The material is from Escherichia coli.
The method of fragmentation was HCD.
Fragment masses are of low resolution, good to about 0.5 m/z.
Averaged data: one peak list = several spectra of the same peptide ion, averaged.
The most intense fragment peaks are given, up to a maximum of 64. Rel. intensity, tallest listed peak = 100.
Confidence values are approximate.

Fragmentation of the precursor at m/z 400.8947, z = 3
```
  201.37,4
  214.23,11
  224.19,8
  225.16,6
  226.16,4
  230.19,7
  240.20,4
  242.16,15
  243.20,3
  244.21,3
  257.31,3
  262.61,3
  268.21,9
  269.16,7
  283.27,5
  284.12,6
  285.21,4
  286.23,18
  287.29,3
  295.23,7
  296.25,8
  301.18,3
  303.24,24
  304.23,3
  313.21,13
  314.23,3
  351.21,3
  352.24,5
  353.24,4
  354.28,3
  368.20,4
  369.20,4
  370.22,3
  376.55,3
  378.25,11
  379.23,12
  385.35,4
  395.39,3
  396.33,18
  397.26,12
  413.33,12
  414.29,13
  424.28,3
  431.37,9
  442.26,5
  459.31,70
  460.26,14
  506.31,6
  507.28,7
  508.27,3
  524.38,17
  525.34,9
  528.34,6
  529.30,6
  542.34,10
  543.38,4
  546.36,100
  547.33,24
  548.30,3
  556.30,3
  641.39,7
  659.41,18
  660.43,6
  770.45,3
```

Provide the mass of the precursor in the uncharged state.
M = (m/z − 1.00728) × 3 = 1199.662 Da.

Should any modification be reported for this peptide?
None.

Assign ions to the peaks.
y2 +QR at 303.24; y4 +GV at 459.31; y5 +S at 546.36; y6 +L at 659.41; b2 +QL at 242.16; b3 +A at 313.21; b4 +T at 414.29; b5 +Q at 542.34; y2-NH3 at 286.23; y4-NH3 at 442.26; b2-H2O at 224.19; b3-H2O at 295.23; b3-NH3 at 296.25; b4-H2O at 396.33; a2 at 214.23; y4 M+1 at 460.26; b5 M+1 at 543.38; y5 M+1 at 547.33; y6 M+1 at 660.43

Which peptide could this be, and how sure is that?
QLATQLSGVQR
Conf.: confident

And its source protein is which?
Enterobactin synthase component F (entF, P11454), residues 238 to 248.

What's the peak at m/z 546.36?
m/z 546.36 is due to y5, that is, the last 5 residues (SGVQR), charge 1+.